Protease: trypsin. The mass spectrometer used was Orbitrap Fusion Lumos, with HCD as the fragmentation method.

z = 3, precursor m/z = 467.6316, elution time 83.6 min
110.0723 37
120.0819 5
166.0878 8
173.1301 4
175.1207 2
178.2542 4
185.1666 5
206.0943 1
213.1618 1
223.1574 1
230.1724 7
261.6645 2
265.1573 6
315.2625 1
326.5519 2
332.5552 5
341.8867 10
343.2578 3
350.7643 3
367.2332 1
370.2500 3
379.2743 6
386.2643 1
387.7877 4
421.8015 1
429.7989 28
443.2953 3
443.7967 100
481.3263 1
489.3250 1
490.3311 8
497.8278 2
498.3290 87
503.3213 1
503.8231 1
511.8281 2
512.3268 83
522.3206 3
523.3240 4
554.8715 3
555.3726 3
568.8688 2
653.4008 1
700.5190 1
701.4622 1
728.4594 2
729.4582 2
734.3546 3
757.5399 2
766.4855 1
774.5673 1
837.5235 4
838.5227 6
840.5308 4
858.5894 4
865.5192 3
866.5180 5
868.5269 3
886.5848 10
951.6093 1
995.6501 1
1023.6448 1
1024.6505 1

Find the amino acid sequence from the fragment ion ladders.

Charge 3+ and m/z 467.6316 put the neutral mass of the precursor at 1399.873 Da.

Reading the b ions from the N-terminus, with a proton (1.007) as the start:
b1 343.2578: +342.2505 = L/I with the terminal +229.16
b2 700.5190: +357.2612 = K(+229.16)
b3 757.5399: +57.0209 = G
b4 886.5848: +129.0449 = E
b5 1023.6448: +137.0600 = H
Gap between the last b ion and the whole peptide (MH+, less water): 359.22 = unidentified residues

Partial sequence: (+229.16)-LK(+229.16)GEH<359.22>. L is written for L/I.

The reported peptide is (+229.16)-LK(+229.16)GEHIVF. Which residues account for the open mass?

359.22 Da is IVF, whose residues add up to 359.221.
The peptide's calculated mass is 1399.859 Da.

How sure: confident
Peak assignments: 110.0723 -> immonium H, 120.0819 -> immonium F, 166.0878 -> y1, 185.1666 -> internal-IV-CO, 213.1618 -> internal-IV, 230.1724 -> whole tag, 265.1573 -> y2, 315.2625 -> a1, 343.2578 -> b1, 350.7643 -> b2++, 379.2743 -> b3++, 443.7967 -> b4++, 503.3213 -> b5-H2O++, 512.3268 -> b5++, 568.8688 -> b6++, 700.5190 -> b2, 757.5399 -> b3, 858.5894 -> a4, 886.5848 -> b4, 995.6501 -> a5, 1023.6448 -> b5, 1024.6505 -> b5 isotope